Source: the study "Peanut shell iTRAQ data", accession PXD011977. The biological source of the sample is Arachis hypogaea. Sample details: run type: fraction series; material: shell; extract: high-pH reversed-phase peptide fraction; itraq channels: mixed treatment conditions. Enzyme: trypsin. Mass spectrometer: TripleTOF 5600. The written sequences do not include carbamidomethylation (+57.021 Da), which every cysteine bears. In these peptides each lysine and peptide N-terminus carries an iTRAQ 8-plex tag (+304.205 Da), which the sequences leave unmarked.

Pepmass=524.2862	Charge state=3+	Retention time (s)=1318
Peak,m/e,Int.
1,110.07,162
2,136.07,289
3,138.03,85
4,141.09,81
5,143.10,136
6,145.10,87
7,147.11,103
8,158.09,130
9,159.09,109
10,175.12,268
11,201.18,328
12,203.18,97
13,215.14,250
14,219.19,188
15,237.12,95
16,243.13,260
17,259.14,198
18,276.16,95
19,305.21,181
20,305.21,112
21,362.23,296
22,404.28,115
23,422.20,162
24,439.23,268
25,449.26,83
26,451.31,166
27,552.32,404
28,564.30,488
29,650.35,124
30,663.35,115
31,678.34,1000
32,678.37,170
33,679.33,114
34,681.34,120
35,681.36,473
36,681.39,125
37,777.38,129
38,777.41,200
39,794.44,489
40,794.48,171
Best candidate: GSDNVLEIYTR
Confidence: 99%
Calculated monoisotopic mass: 1569.8305 Da; Explained intensity: 62%
Fragment matches:
136.07 → Imm-Y
158.09 → y1-NH3
175.12 → y1
243.13 → internal-LE
259.14 → y2-NH3
276.16 → y2
362.23 → b1
422.20 → y3-NH3
439.23 → y3
449.26 → b2
552.32 → y4
564.30 → b3
663.35 → y5-H2O
678.34 → b4
681.36 → y5
777.41 → b5
794.44 → y6